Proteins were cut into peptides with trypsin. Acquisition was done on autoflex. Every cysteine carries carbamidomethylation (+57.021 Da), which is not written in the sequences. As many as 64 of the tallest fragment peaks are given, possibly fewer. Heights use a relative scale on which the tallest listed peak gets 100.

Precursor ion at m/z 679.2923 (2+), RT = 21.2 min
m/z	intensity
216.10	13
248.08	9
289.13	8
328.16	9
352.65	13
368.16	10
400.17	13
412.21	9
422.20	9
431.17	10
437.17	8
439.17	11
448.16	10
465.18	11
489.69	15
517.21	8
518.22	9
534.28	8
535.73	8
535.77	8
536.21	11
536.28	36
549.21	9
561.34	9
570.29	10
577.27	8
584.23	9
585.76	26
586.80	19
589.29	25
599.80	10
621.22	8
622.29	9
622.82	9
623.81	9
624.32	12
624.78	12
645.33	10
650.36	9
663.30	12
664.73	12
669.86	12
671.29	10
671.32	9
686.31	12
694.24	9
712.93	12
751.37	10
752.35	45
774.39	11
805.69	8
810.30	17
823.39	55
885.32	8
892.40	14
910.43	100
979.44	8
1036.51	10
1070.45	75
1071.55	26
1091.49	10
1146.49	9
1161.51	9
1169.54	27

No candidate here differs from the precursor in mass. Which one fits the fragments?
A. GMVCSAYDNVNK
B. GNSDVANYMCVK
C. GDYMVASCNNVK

Answer: A
Series b and y, matched ions: 8 for A, 0 for B and 0 for C.

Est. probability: 0.99
Ions assigned: y5 589.29, y6 752.35, y7 823.39, y8 910.43, y9 1070.45, y9^2+ 535.73, y10 1169.54, b4 448.16, y6-NH3^2+ 368.16, y8-H2O 892.40, internal NVN 328.16